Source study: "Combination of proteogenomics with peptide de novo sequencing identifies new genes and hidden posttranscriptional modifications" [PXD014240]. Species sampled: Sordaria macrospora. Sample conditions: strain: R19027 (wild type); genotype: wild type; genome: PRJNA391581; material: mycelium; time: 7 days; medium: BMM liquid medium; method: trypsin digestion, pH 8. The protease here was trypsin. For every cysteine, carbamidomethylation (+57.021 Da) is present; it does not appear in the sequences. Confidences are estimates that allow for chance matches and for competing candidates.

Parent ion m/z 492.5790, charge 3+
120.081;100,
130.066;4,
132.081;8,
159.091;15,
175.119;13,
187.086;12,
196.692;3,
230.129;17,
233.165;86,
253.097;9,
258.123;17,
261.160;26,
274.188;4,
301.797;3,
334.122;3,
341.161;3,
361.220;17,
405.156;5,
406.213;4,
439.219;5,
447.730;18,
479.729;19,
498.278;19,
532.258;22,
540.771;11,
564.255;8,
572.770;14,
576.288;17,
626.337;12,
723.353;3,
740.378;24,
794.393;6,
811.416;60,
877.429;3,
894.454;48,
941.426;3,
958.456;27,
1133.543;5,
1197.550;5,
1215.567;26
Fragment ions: imm(F) = 120.08; imm(W) = 159.09; y1 = 175.12; AW-CO internal = 230.13; a2 = 233.17; AW internal = 258.12; b2 = 261.16; y2 = 274.19; WM[+15.9949] internal = 334.12; y3 = 361.22; AWM[+15.9949] internal = 405.16; y7++ = 406.21; y8-CH4SO++ = 447.73; y8++ = 479.73; y4 = 498.28; y9-CH4SO++ = 540.77; y9-NH3++ = 564.26; y9++ = 572.77; y5 = 626.34; y6-NH3 = 723.35; y6 = 740.38; y7-NH3 = 794.39; y7 = 811.42; y8-CH4SO = 894.45; y8-NH3 = 941.43; y8 = 958.46; y10-H2O = 1197.55; y10 = 1215.57
Candidate: FLAWM[+15.9949]ANQHSVR (confident, 99%)
Modified residues: oxidation on M5 | Chemical formula: C66H98N20O17S | Monoisotopic mass: 1474.7140 Da | Precursor error: +0.8 ppm | Share of listed intensity explained: 87% | Bonds covered: 10 of 11 | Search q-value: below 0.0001 | Taxon: Sordaria macrospora | Order taken from the database: F1-L2